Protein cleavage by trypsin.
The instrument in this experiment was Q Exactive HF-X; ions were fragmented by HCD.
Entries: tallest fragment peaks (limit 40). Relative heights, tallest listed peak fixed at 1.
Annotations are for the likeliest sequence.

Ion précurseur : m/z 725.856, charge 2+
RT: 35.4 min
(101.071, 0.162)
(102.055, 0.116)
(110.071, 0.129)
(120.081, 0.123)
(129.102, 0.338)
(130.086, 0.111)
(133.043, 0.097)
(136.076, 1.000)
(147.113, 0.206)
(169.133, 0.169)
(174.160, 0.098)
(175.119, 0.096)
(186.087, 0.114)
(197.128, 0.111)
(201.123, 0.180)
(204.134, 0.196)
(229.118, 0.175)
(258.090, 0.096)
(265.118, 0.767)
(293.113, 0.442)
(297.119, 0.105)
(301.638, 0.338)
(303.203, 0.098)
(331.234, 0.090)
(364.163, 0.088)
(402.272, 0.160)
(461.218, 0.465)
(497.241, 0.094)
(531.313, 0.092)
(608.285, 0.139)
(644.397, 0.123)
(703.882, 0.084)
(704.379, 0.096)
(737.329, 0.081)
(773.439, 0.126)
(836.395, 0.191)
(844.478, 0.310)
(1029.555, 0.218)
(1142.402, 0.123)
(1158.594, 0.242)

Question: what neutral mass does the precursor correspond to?
(m/z − 1.00728) × 2 = 1449.697 Da.

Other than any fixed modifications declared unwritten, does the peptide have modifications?
No modifications to list.

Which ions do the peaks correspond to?
immonium Y 136.076, a2 265.118, b2 293.113, y1-H2O 129.102, y8 844.478, y11 1158.594, y10 1029.555, y1 147.113, immonium Q 101.071, y4 402.272, y7 773.439, y6 644.397, immonium E 102.055, int. GQ 186.087, y1-NH3 130.086, y5 531.313, y3 331.234

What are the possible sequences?
* YEEGQAELEAALK [99%]

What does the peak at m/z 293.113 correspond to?
m/z 293.113 corresponds to b2, i.e. the first 2 residues (YE), charge 1+.

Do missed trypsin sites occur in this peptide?
It has none.

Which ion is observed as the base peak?
That peak, m/z 136.076, is immonium Y: the immonium ion of tyrosine.